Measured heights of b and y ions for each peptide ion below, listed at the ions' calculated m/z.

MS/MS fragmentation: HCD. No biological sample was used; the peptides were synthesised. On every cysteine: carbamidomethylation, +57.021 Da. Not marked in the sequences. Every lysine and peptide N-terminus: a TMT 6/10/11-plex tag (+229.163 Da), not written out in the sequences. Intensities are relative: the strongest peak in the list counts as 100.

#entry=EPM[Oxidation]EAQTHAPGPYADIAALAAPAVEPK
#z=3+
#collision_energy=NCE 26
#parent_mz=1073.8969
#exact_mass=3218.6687
# ProductMz	Relative intensity %	label
359.213	6	b1
376.276	3	y1
473.328	29	y2
585.277	3	b8²⁺
602.371	9	y3
620.795	9	b9²⁺
697.832	3	b11²⁺
701.440	6	y4
772.477	3	y5
827.890	3	b13²⁺
863.409	6	b14²⁺
869.529	100	y6
920.922	18	b15²⁺
940.567	32	y7
977.464	15	b16²⁺
990.554	15	y18²⁺
1011.604	26	y8
1012.983	21	b17²⁺
1026.072	6	y19²⁺
1048.501	29	b18²⁺
1105.043	38	b19²⁺
1124.688	9	y9
1140.562	44	b20²⁺
1169.546	6	b8
1176.081	59	b21²⁺
1195.725	6	y10
1240.583	18	b9
1266.762	3	y11

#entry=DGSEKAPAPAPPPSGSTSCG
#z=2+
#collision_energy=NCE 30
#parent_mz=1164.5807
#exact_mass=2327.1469
# ProductMz	Relative intensity %	label
236.070	3	y2
323.102	2	y3
345.197	7	b1
489.251	1	b3
618.293	3	b4
691.888	18	b10²⁺
740.414	8	b11²⁺
752.288	10	y8
788.940	3	b12²⁺
849.341	28	y9
880.983	3	b14²⁺
909.494	2	b15²⁺
946.393	100	y10
953.010	2	b16²⁺
975.551	9	b5
1003.533	1	b17²⁺
1017.431	1	y11
1046.588	20	b6
1047.049	1	b18²⁺
1114.483	9	y12
1143.641	2	b7
1214.678	19	b8
1282.573	4	y14
1311.731	1	b9
1382.768	43	b10
1479.821	2	b11

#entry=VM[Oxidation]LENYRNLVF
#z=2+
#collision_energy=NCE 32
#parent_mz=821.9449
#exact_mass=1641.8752
# ProductMz	Relative intensity %	label
166.086	3	y1
265.155	9	y2
329.239	91	b1
476.274	16	b2
576.308	28	b7²⁺
584.311	6	y9²⁺
589.358	14	b3
633.329	20	b8²⁺
648.383	12	y5
689.871	66	b9²⁺
718.401	31	b4
739.405	100	b10²⁺
811.446	20	y6
832.444	36	b5
925.489	56	y7
995.507	17	b6
1054.532	34	y8
1167.616	55	y9
1314.651	34	y10

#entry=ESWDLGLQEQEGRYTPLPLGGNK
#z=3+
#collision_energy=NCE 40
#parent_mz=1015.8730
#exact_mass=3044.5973
# ProductMz	Relative intensity %	label
359.213	44	b1
376.276	36	y1
407.753	7	y6²⁺
446.245	31	b2
490.319	11	y2
547.340	13	y3
604.362	48	y4
632.324	11	b3
717.446	10	y5
747.351	100	b4
751.438	13	y12²⁺
814.498	76	y6
815.959	2	y13²⁺
860.435	20	b5
879.436	10	b13²⁺
917.457	37	b6
927.582	5	y7
944.510	3	y15²⁺
1024.635	27	y8
1030.541	21	b7
1065.081	3	y17²⁺
1093.592	6	y18²⁺
1116.560	5	b17²⁺
1125.683	6	y9
1150.134	11	y19²⁺
1158.599	13	b8
1207.647	5	y20²⁺
1287.642	9	b9